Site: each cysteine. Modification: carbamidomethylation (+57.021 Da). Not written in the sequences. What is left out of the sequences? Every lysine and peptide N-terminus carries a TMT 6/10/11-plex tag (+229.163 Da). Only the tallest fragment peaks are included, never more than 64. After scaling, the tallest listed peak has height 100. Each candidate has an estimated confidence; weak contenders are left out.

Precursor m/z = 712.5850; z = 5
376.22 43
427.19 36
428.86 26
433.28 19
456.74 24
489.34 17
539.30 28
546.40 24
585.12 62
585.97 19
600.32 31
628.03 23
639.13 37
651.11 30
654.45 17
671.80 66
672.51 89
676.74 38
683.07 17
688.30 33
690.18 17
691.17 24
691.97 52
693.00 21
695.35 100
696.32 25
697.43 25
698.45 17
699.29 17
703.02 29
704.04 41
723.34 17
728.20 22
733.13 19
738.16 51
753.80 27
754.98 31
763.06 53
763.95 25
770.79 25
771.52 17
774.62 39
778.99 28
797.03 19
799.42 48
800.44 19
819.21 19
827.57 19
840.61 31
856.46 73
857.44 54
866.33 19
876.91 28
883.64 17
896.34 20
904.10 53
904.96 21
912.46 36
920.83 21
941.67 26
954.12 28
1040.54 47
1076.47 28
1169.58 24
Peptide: ELQAQLQEQQVQ[Deamidated]VEMDMSKPDLTAALR
Assignment confidence: speculative, 20%
Also possible: ELQAQLQEQQ[Deamidated]VQVEMDMSKPDLTAALR - speculative, 10%; ELQAQLQEQ[Deamidated]QVQVEMDMSKPDLTAALR - speculative, 10%
Too few site-determining ions to place the modification firmly.
Neutral mass: 3557.889 Da
Annotated peaks for the first candidate: y8^2 = 428.86 | b3 = 600.32 | y18^3 = 754.98 | b5 = 799.42 | b5 isotope = 800.44 | y20^3 = 840.61 | y8 = 856.46 | b13^2 = 876.91 | y14^2 = 904.10 | b6 = 912.46 | b14^2 = 941.67 | b7 = 1040.54 | b8 = 1169.58

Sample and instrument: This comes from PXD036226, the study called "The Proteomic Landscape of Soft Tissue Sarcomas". Taxonomy: Homo sapiens. Experimental condition: material: formalin-fixed paraffin-embedded tumour tissue; clinical group: soft tissue sarcoma; mixed: 10 sarcoma patient samples plus pooled reference; fraction: high-pH fraction 05. Proteins were digested with trypsin. For these measurements the instrument was Orbitrap Fusion Lumos and fragmentation was done by CID. MS2 resolution: low (0.5 m/z tolerance).